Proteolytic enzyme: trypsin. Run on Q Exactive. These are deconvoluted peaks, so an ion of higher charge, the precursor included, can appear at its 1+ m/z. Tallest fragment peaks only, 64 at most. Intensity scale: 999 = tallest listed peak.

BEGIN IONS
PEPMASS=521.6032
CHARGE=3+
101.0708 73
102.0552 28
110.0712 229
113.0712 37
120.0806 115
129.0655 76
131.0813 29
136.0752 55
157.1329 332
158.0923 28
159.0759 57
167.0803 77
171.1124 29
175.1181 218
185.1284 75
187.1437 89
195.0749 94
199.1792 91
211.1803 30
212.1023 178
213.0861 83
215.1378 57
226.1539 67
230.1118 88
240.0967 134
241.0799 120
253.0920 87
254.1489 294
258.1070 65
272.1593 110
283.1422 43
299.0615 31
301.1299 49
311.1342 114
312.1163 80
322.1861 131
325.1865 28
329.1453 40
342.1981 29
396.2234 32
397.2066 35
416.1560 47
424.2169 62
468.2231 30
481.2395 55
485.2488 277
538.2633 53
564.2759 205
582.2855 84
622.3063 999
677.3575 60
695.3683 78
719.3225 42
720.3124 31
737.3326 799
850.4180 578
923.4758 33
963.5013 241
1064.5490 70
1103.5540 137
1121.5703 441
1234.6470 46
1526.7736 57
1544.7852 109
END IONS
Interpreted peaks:
  175.1181 y1 +R
  322.1861 y2 +F
  485.2488 y3 +Y
  622.3063 y4 +H
  737.3326 y5 +D
  850.4180 y6 +I
  963.5013 y7 +L
  1064.5490 y8 +T
  1121.5703 y9 +G
  1234.6470 y10 +I
  258.1070 b2 +QE
  329.1453 b3 +A
  158.0923 y1-17
  468.2231 y3-17
  719.3225 y5-18
  720.3124 y5-17
  1103.5540 y9-18
  240.0967 b2-18
  241.0799 b2-17
  311.1342 b3-18
  312.1163 b3-17
  424.2169 b4-18
  481.2395 b5-18
  582.2855 b6-18
  695.3683 b7-18
  923.4758 b9-18
  101.0708 a1
  230.1118 a2
  131.0813 internal-GT-28
  157.1329 internal-AI-28
  159.0759 internal-GT
  171.1124 internal-IG
  185.1284 internal-AI
  187.1437 internal-TL-28
  215.1378 internal-TL
  253.0920 internal-DH
  254.1489 internal-IGT-18
  272.1593 internal-IGT
  301.1299 internal-HY
  342.1981 internal-LID
  416.1560 internal-DHY
  102.0552 imm(E)
  110.0712 imm(H)
  120.0806 imm(F)
  136.0752 imm(Y)
Peptide call: QEAIGTLIDHYFR, probability 0.99
Calculated monoisotopic mass: 1561.7889 Da